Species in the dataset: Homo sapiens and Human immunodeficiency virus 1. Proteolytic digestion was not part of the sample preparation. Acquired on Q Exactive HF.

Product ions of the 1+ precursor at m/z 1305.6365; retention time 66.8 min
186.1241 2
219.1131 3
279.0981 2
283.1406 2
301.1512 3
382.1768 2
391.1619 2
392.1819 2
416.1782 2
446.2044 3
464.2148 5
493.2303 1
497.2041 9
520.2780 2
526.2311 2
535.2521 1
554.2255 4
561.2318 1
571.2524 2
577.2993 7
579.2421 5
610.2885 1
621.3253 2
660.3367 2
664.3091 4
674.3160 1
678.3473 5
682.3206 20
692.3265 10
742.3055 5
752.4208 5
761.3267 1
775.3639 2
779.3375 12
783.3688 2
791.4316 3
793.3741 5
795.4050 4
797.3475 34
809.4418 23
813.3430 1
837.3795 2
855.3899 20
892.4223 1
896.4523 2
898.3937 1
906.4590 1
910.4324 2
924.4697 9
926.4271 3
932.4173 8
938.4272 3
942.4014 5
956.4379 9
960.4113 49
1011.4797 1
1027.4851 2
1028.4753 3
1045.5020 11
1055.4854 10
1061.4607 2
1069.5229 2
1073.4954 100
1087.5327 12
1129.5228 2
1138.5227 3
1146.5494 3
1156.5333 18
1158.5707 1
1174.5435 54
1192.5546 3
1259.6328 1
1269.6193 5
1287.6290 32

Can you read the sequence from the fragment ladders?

Precursor: m/z 1305.6365; charge: 1+; neutral mass: 1304.629 Da.

For the y series, read from the C-terminus and start from water plus a proton (19.018):
y ion 752.4208: +733.4030 = an open gap
y ion 809.4418: +57.0210 = G
y ion 924.4697: +115.0279 = D
y ion 1087.5327: +163.0630 = Y
y ion 1158.5707: +71.0380 = A
Delta (MH+ - last y): 147.07 = F

b series | from N-terminus | start H+ (1.007):
b2 219.1131: +218.1058 = maybe A + F; order not shown
b3 382.1768: +163.0637 = Y
b4 497.2041: +115.0273 = D
b5 554.2255: +57.0214 = G
b6 682.3206: +128.0951 = K
b7 797.3475: +115.0269 = D
b8 960.4113: +163.0638 = Y
b9 1073.4954: +113.0841 = L/I
b10 1174.5435: +101.0481 = T
Difference between MH+ less water and the last b ion: 113.08 = L/I

We match the spectrum to FAYDGKDYLTL, calculated mass 1304.629 Da. The ladders do not distinguish L from I.

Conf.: confident
Ions assigned: 186.12 int. GK | 219.11 b2 | 279.10 int. YD | 301.15 int. DGK | 382.18 b3 | 392.18 int. DYL | 416.18 int. DGKD | 464.21 int. YDGK | 493.23 int. DYLT | 497.20 b4 | 520.28 int. KDYL | 526.23 a5 | 554.23 b5 | 664.31 b6-H2O | 682.32 b6 | 752.42 y6 | 779.34 b7-H2O | 791.43 y7-H2O | 797.35 b7 | 809.44 y7 | 906.46 y8-H2O | 924.47 y8 | 932.42 a8 | 942.40 b8-H2O | 960.41 b8 | 1045.50 a9 | 1055.49 b9-H2O | 1069.52 y9-H2O | 1073.50 b9 | 1087.53 y9 | 1146.55 a10 | 1156.53 b10-H2O | 1158.57 y10 | 1174.54 b10 | 1287.63 prec-H2O